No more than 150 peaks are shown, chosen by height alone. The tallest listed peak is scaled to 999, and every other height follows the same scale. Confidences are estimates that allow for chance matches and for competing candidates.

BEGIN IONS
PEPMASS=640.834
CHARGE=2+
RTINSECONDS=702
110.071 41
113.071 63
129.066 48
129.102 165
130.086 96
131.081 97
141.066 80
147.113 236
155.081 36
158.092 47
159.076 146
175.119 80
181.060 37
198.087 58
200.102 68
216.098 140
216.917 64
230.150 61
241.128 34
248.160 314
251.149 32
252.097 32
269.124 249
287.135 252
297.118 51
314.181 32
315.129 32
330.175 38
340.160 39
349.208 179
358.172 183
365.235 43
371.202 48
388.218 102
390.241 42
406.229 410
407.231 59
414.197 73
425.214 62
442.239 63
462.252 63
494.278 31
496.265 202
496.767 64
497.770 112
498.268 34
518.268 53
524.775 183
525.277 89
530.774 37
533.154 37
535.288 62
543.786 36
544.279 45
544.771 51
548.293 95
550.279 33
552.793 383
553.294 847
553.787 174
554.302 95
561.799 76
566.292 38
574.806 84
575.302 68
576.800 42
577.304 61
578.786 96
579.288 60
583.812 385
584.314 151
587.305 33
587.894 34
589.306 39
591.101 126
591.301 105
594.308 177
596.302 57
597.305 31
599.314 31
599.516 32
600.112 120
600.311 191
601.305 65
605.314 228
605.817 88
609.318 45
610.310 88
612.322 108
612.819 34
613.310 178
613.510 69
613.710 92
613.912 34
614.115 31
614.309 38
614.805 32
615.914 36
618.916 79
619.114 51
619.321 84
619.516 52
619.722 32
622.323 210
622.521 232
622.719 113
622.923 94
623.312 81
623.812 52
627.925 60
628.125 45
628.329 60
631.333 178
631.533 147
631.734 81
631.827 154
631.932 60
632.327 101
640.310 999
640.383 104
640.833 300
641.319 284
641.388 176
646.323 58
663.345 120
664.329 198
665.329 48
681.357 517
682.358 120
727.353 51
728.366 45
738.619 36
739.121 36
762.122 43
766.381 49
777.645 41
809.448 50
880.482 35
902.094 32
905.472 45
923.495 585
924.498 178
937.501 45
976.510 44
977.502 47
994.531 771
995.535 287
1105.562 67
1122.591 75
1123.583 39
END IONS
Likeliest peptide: ASQAK[GG]QFGTTK
Confidence in the match: very high, 99%
Other contenders: none in contention
Mods: a diglycine remnant of ubiquitin on K5
Molecular formula: C54H89N17O19
Bond coverage: 10 of 10
Protein's organism: Phaffia rhodozyma
Observed mass: 1279.653 Da
Order not fixed by the main ion series: none
Fragment annotation: y1-H2O = 129.102 | y1-NH3 = 130.086 | a2 = 131.081 | b2-H2O = 141.066 | y1 = 147.113 | b2 = 159.076 | internal SQ-H2O = 198.087 | internal QA = 200.102 | internal SQ = 216.098 | y2-H2O = 230.150 | y2 = 248.160 | b3-H2O = 269.124 | b3 = 287.135 | internal AK[GG] = 314.181 | a4 = 330.175 | b4-H2O = 340.160 | y3 = 349.208 | b4 = 358.172 | internal K[GG]Q = 371.202 | y4-H2O = 388.218 | y4 = 406.229 | y4 isotope = 407.231 | internal QAK[GG] = 442.239 | y7 2+ = 462.252 | y8 2+ = 497.770 | y8 2+ isotope = 498.268 | internal K[GG]QF = 518.268 | y5-H2O = 535.288 | y9-H2O 2+ = 552.793 | y5 = 553.294 | y5 isotope = 554.302 | y9 2+ = 561.799 | internal AK[GG]QF = 589.306 | b5 = 600.311 | y10 2+ = 605.314 | y10 2+ isotope = 605.817 | prec-H2O 2+ = 631.827 | prec-H2O 2+ isotope = 632.327 | prec 2+ = 640.833 | y6-H2O = 663.345 | y6-NH3 = 664.329 | y6-NH3 isotope = 665.329 | y6 = 681.357 | y6 isotope = 682.358 | b6 = 728.366 | y7 = 923.495 | y7 isotope = 924.498 | y8-NH3 = 977.502 | y8 = 994.531 | y8 isotope = 995.535 | y9-NH3 = 1105.562 | y9 = 1122.591

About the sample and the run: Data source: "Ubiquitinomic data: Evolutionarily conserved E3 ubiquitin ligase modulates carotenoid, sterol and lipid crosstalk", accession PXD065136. Sample organism: Phaffia rhodozyma. Sample conditions: strain: CBS 6938; genotype: wild type; material: cells; time: 12 h culture; extract: K-ε-GG ubiquitin remnant peptide enrichment. Protein digestion was performed with trypsin. Note that the data were acquired on Q Exactive HF-X with HCD fragmentation.